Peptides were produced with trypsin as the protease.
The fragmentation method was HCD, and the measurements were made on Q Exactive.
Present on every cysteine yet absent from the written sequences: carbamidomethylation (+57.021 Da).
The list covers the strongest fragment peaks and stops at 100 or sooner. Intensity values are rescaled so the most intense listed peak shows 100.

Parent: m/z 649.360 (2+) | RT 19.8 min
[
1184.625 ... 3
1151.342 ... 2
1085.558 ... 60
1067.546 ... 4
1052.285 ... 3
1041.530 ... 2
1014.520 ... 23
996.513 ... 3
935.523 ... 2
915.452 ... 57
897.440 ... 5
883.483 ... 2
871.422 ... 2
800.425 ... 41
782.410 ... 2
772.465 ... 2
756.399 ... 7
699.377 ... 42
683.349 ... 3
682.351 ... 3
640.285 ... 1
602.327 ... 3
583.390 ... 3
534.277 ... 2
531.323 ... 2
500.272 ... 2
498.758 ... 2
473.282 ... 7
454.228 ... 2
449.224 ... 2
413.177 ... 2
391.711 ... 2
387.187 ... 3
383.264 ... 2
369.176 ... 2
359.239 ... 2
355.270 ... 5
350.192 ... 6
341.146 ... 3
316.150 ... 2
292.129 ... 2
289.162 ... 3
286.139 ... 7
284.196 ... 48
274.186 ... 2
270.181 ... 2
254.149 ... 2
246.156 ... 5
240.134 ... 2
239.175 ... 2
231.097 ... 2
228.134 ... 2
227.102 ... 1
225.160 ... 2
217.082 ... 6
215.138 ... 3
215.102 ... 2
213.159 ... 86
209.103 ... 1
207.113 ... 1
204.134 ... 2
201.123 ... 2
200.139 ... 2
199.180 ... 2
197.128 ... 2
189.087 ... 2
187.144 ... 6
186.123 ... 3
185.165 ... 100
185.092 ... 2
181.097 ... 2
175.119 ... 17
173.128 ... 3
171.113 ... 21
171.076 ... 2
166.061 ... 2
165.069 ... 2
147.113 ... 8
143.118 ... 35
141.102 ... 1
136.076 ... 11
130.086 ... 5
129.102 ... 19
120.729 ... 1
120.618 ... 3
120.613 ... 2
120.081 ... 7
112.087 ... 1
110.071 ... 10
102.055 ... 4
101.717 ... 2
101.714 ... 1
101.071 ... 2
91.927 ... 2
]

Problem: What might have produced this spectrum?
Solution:
#1 IVAVDTPENLAR (very strong, 99%)

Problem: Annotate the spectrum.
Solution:
102.055: imm. E
112.087: imm. R-17
143.118: VA-28 internal
171.113: VA internal
175.119: y1
185.165: a2
189.087: DT-28 internal
200.139: NL-28 internal
213.159: b2
215.102: VD internal
217.082: DT internal
227.102: PE internal
228.134: NL internal
246.156: y2
270.181: VAV internal
284.196: b3
286.139: AVD internal
316.150: VDT internal
341.146: PEN internal
350.192: y6^2
355.270: a4
359.239: y3
383.264: b4
387.187: AVDT internal
391.711: y7-18^2
449.224: y8-18^2
454.228: PENL internal
473.282: y4
498.758: y9-18^2
534.277: y10-18^2
602.327: y5
682.351: y6-17
699.377: y6
782.410: y7-18
800.425: y7
897.440: y8-18
915.452: y8
996.513: y9-18
1014.520: y9
1067.546: y10-18
1085.558: y10
1184.625: y11

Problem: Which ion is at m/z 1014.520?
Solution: m/z 1014.520 = y9; the last 9 residues (VDTPENLAR), charge 1+.

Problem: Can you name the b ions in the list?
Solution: b2, b3 and b4.

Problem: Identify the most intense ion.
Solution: It is a2 at m/z 185.165: the first 2 residues (IV), charge 1+, minus CO.